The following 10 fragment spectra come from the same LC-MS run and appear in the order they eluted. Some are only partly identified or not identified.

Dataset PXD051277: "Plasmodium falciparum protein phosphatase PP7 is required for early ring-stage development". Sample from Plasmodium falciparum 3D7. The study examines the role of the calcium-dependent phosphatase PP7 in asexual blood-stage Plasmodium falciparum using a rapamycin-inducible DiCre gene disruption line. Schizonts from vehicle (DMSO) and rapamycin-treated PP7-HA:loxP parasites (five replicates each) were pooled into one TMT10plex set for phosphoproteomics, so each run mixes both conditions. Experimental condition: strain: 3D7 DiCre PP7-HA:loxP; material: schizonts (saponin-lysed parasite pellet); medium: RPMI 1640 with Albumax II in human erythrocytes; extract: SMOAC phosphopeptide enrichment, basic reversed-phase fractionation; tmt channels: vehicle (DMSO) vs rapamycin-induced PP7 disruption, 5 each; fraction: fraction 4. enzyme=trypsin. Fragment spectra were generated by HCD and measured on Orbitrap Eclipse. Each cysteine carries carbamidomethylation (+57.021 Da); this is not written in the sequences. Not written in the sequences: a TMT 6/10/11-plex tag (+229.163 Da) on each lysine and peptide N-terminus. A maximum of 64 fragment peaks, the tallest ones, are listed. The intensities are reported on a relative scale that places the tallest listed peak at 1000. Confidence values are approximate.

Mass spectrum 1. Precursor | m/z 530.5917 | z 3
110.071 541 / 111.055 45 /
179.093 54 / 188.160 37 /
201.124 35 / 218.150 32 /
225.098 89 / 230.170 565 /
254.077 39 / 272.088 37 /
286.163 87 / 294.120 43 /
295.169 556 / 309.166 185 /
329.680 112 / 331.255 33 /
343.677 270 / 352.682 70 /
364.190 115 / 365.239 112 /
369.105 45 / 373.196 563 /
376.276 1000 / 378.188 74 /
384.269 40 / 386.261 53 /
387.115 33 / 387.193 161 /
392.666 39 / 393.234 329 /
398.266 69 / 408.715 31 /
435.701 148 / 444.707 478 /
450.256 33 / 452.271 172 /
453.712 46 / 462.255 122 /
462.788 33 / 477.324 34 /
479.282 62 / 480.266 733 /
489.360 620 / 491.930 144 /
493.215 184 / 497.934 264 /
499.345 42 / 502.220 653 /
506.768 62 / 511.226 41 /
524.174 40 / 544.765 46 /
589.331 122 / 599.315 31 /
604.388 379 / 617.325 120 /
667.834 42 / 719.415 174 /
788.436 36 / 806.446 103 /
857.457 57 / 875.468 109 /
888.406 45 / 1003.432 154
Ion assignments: y1 = 376.276, y2 = 489.360, y3 = 604.388, y4 = 719.415, y5 = 806.446, b1 = 393.234, b2 = 480.266, b3 = 617.325, b3^2+ = 309.166, b4^2+ = 392.666, y5-H2O = 788.436, y6-H3PO4 = 875.468, y7-H3PO4^2+ = 506.768, b2-H2O = 462.255, b3-H2O = 599.315, b4-H3PO4^2+ = 343.677, b5-H3PO4^2+ = 387.193, b6-H3PO4 = 888.406, b6-H3PO4^2+ = 444.707, b7-H3PO4 = 1003.432, b7-H3PO4^2+ = 502.220, a1 = 365.239, a2 = 452.271, a3 = 589.331, prec-H3PO4^3+ = 497.934, internal SH = 225.098, imm H = 110.071, whole tag = 230.170
Peptide call: YSHS[+79.9663]SDDIK [98%]
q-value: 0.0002
Neutral mass: 1588.753 Da

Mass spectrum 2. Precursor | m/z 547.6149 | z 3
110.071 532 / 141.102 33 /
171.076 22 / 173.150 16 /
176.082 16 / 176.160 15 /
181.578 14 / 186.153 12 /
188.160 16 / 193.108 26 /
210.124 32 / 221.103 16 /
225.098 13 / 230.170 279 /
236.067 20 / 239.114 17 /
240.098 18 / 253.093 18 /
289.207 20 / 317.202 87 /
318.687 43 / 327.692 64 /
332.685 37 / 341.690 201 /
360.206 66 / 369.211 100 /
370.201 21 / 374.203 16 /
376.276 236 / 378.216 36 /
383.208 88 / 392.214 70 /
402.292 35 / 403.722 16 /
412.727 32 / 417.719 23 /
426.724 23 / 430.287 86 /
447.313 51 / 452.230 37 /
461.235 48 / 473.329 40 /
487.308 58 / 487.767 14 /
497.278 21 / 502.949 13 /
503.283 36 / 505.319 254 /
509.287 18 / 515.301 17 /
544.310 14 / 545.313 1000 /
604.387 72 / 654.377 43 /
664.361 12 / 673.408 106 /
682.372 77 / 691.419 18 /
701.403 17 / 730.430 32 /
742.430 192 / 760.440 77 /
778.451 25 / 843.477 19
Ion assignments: y1 = 376.276, y2 = 505.319, y3 = 604.387, y4 = 691.419, b1 = 317.202, b2 = 430.287, b3 = 545.313, b4 = 682.372, b4^2+ = 341.690, b5^2+ = 392.214, y2-H2O = 487.308, y4-H2O = 673.408, y5-H3PO4 = 760.440, b4-H2O = 664.361, b4-H2O^2+ = 332.685, b5-H2O^2+ = 383.208, b6-H3PO4^2+ = 426.724, a1 = 289.207, a2 = 402.292, a4 = 654.377, internal HT-H2O = 221.103, internal DH-CO = 225.098, internal HT = 239.114, internal DH = 253.093, imm H = 110.071, whole tag = 230.170
Peptide call: SLDHTS[+79.9663]SVEK [50%]; SLDHT[+79.9663]SSVEK [45%]
Neutral mass: 1639.823 Da

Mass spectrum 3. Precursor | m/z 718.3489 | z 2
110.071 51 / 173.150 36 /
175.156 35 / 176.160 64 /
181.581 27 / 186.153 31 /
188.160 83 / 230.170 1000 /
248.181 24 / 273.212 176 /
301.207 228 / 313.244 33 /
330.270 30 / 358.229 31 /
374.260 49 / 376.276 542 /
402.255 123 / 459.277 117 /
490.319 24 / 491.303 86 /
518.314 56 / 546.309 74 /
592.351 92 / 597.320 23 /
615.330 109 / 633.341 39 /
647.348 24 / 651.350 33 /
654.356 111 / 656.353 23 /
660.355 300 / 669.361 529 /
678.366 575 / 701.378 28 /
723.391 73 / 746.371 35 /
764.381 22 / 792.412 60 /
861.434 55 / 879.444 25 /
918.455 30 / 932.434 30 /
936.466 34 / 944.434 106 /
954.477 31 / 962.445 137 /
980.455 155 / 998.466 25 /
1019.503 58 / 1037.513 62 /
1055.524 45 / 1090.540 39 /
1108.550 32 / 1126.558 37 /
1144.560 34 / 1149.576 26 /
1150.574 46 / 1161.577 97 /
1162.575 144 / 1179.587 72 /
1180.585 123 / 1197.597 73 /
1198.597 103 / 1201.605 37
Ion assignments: y1 = 376.276, y2 = 491.303, y3 = 592.351, y4 = 723.391, b1 = 301.207, b2 = 402.255, b3 = 459.277, b4 = 546.309, y5-H3PO4 = 792.412, y6-H3PO4 = 879.444, y7-H3PO4 = 936.466, y8-H3PO4 = 1037.513, b5-H3PO4 = 615.330, b6-H3PO4 = 746.371, b8-H3PO4 = 962.445, a1 = 273.212, a2 = 374.260, a4 = 518.314, prec-H3PO4^2+ = 669.361, whole tag = 230.170
Peptide call: ATGSS[+79.9663]MTDK [95%]
Neutral mass: 1434.683 Da

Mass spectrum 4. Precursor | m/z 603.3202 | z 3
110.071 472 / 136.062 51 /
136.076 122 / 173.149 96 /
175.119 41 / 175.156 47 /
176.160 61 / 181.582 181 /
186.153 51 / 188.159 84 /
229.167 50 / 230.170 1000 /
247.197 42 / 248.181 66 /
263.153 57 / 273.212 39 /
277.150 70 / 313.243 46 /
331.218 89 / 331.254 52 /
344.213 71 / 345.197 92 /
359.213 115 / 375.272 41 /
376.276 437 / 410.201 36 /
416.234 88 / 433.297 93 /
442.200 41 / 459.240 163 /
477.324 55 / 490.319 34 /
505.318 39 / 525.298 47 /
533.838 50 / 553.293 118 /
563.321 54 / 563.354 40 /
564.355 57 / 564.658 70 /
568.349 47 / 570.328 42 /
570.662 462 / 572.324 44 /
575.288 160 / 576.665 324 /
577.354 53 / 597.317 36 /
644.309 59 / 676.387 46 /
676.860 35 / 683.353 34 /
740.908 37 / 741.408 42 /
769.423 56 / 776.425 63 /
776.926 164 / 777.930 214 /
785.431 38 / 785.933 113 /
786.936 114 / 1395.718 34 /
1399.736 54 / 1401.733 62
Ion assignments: y1 = 376.276, y5^2+ = 533.838, b1 = 359.213, b3 = 575.288, y6-H3PO4^2+ = 568.349, y8-H3PO4^2+ = 676.387, b4-H3PO4 = 644.309, a1 = 331.218, prec-H3PO4^3+ = 570.662, prec-H2O^3+ = 597.317, whole tag = 230.170
Peptide call: ETDS[+79.9663]MTTKK [85%]; ETDSMT[+79.9663]TKK [10%]
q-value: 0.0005
Neutral mass: 1806.939 Da

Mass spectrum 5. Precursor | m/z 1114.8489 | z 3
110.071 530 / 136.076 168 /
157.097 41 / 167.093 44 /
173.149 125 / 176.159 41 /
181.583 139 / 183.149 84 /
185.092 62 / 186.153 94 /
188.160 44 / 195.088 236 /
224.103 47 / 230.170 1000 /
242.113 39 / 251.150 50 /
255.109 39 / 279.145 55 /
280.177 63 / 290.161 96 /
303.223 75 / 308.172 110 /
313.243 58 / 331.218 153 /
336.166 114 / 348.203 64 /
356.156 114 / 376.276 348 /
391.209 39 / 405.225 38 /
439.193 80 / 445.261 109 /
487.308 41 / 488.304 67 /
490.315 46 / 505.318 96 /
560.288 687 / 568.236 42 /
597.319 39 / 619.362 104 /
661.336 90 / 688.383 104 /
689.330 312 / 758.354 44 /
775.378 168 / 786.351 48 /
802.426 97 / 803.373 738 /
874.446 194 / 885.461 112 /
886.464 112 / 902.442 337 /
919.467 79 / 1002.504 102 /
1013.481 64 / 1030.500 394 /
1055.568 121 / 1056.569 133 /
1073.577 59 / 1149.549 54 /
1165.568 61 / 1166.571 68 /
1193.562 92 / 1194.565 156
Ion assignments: y1 = 376.276, y2 = 505.318, y3 = 619.362, b1 = 331.218, b2 = 445.261, b3 = 560.288, b4 = 689.330, b5 = 803.373, b6 = 902.442, b7 = 1030.500, b8 = 1193.562, y2-H2O = 487.308, y4-H3PO4 = 688.383, y5-H3PO4 = 802.426, b7-NH3 = 1013.481, a1 = 303.223, a4 = 661.336, a5 = 775.378, a6 = 874.446, a7 = 1002.504, a8 = 1165.568, internal PS-CO = 157.097, internal HG-CO = 167.093, internal PS = 185.092, internal HG = 195.088, internal PSG-H2O = 224.103, internal PSG = 242.113, internal IH = 251.150, internal IHG = 308.172, internal PIH = 348.203, internal PSGN = 356.156, internal PIHG = 405.225, imm H = 110.071, imm Y = 136.076, whole tag = 230.170, a8 isotope = 1166.571
Peptide call: TNDENVQYPSGNTEPIHGIM[+15.9949]NS[+79.9663]NEK [95%]
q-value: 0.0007
Neutral mass: 3341.525 Da

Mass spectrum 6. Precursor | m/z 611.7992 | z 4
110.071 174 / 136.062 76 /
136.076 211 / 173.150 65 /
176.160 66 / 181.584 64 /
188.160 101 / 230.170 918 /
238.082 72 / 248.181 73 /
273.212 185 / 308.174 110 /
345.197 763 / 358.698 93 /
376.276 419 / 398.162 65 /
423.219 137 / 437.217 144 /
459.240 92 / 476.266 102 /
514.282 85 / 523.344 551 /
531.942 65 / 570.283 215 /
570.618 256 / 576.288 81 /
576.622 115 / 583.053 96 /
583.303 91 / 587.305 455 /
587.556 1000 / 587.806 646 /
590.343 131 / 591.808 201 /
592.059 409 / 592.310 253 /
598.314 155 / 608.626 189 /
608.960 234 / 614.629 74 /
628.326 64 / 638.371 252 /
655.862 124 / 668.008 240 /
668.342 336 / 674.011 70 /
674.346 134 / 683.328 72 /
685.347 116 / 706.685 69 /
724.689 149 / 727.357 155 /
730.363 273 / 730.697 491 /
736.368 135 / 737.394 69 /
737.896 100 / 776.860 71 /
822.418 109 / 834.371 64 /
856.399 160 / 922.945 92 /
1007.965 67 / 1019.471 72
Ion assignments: y1 = 376.276, y2 = 523.344, y3 = 638.371, b1 = 345.197, b2 = 459.240, b3^2+ = 308.174, b5^2+ = 437.217, y4-NH3 = 736.368, y5-H3PO4 = 822.418, y6-H3PO4^2+ = 590.343, y7-H3PO4^2+ = 655.862, y8-H3PO4^2+ = 737.394, b3-NH3 = 598.314, b4-NH3 = 727.357, b5-NH3 = 856.399, b6-NH3 = 1019.471, prec-H3PO4^4+ = 587.305, imm Y = 136.076, whole tag = 230.170, prec-H3PO4^4+ isotope = 587.556, prec-H3PO4^4+ 2nd isotope = 587.806, y8-H3PO4^2+ isotope = 737.896
Peptide call: DNREEYMKS[+79.9663]DDFK [99%]
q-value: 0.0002
Neutral mass: 2443.168 Da

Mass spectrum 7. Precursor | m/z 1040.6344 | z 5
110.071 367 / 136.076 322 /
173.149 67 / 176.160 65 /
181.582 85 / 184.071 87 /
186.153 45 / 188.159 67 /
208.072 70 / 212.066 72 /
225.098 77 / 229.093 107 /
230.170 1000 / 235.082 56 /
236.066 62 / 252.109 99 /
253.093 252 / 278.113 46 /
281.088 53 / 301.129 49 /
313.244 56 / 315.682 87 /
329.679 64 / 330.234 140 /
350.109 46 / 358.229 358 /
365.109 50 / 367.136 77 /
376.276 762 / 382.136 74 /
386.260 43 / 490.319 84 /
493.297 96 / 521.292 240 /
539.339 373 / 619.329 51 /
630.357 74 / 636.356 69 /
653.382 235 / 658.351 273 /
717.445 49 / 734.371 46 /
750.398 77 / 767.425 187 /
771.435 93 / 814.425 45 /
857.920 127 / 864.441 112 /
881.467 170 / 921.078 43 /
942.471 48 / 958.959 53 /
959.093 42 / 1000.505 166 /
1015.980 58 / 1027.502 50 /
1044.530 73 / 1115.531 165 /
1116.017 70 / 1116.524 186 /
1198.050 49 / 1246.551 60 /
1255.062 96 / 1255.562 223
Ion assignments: y1 = 376.276, y2 = 539.339, y3 = 653.382, y4 = 767.425, y5 = 881.467, y6 = 1044.530, b1 = 358.229, b2 = 521.292, b3 = 658.351, b3^2+ = 329.679, b4 = 771.435, b6 = 1000.505, b7 = 1115.531, b12^2+ = 857.920, b17^2+ = 1116.017, b19^2+ = 1255.062, y3-NH3 = 636.356, y4-NH3 = 750.398, y5-NH3 = 864.441, y6-NH3 = 1027.502, b19-NH3^2+ = 1246.551, a1 = 330.234, a2 = 493.297, a3 = 630.357, internal DH-CO = 225.098, internal NN = 229.093, internal HN = 252.109, internal DH = 253.093, internal NY = 278.113, internal YH = 301.129, internal DHN = 367.136, imm H = 110.071, imm Y = 136.076, whole tag = 230.170, b7 isotope = 1116.524, b19^2+ isotope = 1255.562
Peptide call: QYHINDDTLRNDSNNSNYDHNNTCESINS[+79.9663]S[+79.9663]NEYNNNYK [15%]; QYHINDDTLRNDSNNSNYDHNNTCES[+79.9663]INS[+79.9663]SNEYNNNYK [15%]; QYHINDDTLRNDSNNSNYDHNNTCES[+79.9663]INSS[+79.9663]NEYNNNYK [15%]; QYHINDDTLRNDSNNSNYDHNNT[+79.9663]CES[+79.9663]INSSNEYNNNYK [10%]
Neutral mass: 5198.136 Da

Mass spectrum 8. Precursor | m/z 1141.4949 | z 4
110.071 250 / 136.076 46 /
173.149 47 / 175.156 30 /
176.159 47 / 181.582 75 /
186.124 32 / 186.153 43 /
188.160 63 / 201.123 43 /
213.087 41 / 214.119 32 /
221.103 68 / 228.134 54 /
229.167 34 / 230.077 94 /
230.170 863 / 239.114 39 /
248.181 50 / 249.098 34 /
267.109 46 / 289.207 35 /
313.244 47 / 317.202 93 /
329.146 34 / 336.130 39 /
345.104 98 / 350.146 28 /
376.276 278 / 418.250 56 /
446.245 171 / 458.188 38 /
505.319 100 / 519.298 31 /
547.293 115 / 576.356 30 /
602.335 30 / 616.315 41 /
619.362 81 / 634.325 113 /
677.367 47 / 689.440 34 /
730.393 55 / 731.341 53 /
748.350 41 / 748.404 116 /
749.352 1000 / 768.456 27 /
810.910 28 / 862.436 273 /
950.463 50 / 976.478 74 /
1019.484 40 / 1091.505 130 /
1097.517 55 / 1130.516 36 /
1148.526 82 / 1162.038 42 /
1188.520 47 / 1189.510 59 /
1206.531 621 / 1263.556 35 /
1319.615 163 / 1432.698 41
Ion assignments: y1 = 376.276, y2 = 505.319, y3 = 619.362, y4 = 748.404, y6 = 950.463, b1 = 317.202, b2 = 446.245, b3 = 547.293, b4 = 634.325, b5 = 749.352, b6 = 862.436, b7 = 976.478, b8 = 1091.505, b9 = 1206.531, b10 = 1319.615, b11 = 1432.698, y3-NH3 = 602.335, y4-H2O = 730.393, y7-H3PO4 = 1019.484, y8-H3PO4 = 1148.526, y9-H3PO4 = 1263.556, y10-H3PO4^2+ = 810.910, b4-H2O = 616.315, b5-H2O = 731.341, b9-H2O = 1188.520, b9-NH3 = 1189.510, a1 = 289.207, a2 = 418.250, a3 = 519.298, internal NV-CO = 186.124, internal NV = 214.119, internal IN = 228.134, internal ND = 230.077, internal HE-CO = 239.114, internal HE-H2O = 249.098, internal HE = 267.109, internal NVD = 329.146, internal NDD = 345.104, internal DIND = 458.188, imm H = 110.071, whole tag = 230.170
Peptide call: SETSDINDDLINVDM[+15.9949]HEFS[+79.9663]NNEKDES[+79.9663]SDENEK [95%]
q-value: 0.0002
Neutral mass: 4561.950 Da

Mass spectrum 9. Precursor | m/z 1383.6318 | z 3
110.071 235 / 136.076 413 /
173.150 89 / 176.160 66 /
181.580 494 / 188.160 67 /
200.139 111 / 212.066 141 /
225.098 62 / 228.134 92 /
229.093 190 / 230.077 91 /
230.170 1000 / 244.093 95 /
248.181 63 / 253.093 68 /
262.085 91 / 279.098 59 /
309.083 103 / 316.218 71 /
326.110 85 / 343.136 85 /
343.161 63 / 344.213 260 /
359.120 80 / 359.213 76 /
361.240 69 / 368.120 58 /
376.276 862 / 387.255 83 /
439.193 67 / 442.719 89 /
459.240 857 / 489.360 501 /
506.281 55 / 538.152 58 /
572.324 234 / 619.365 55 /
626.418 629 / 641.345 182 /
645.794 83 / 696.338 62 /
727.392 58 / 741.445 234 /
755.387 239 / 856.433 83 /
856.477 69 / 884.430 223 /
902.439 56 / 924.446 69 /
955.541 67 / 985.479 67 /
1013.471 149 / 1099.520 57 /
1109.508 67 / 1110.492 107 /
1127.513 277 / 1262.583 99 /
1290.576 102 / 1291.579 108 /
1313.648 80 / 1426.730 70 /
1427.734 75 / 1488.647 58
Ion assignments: y1 = 376.276, y2 = 489.360, y3 = 626.418, y4 = 741.445, y5 = 856.477, y6 = 955.541, y9 = 1313.648, y10 = 1426.730, b1 = 344.213, b2 = 459.240, b3 = 572.324, b4-H3PO4 = 641.345, b5-H3PO4 = 755.387, b6-H3PO4 = 884.430, b7-H3PO4 = 1013.471, b8-H3PO4 = 1127.513, b9-H3PO4 = 1290.576, a1 = 316.218, internal NI-CO = 200.139, internal DH-CO = 225.098, internal NI = 228.134, internal NN = 229.093, internal DN = 230.077, internal NE = 244.093, internal DH = 253.093, internal M[+15.9949]N = 262.085, internal YD = 279.098, internal NNN = 343.136, internal IDN = 343.161, internal DNE = 359.120, internal DDH = 368.120, imm H = 110.071, imm Y = 136.076, whole tag = 230.170, b9-H3PO4 isotope = 1291.579, y10 isotope = 1427.734
Peptide call: NDLS[+79.9663]NEENYM[+15.9949]NIYDNNNNIIIDNEVDDHLK [99%]
Neutral mass: 4147.874 Da

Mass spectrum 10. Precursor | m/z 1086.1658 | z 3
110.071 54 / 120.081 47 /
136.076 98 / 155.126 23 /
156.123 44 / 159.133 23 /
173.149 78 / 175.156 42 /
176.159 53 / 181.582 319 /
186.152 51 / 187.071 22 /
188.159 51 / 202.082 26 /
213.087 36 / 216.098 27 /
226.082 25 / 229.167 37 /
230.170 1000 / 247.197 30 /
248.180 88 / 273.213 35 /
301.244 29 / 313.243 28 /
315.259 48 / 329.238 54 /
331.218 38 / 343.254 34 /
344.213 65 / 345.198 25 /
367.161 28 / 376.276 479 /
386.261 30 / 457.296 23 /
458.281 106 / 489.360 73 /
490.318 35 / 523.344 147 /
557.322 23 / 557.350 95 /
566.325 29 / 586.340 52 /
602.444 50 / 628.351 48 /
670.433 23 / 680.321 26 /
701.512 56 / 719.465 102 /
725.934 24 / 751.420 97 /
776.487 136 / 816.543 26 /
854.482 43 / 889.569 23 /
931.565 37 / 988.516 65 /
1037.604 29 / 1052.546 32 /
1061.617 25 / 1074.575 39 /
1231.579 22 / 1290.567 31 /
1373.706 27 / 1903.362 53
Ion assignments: y1 = 376.276, y2 = 523.344, y4 = 719.465, y5 = 776.487, y6 = 889.569, y8 = 1061.617, b1 = 329.238, b2 = 458.281, b3 = 557.350, b4 = 670.433, b6-H3PO4 = 854.482, a1 = 301.244, imm F = 120.081, imm Y = 136.076, whole tag = 230.170
Peptide call: VEVLS[+79.9663]DM[+15.9949]DNEENYMNSGDLGPVFK [65%]; VEVLSDM[+15.9949]DNEENYMNS[+79.9663]GDLGPVFK [10%]; VEVLS[+79.9663]DMDNEENYM[+15.9949]NSGDLGPVFK [10%]
Neutral mass: 3255.476 Da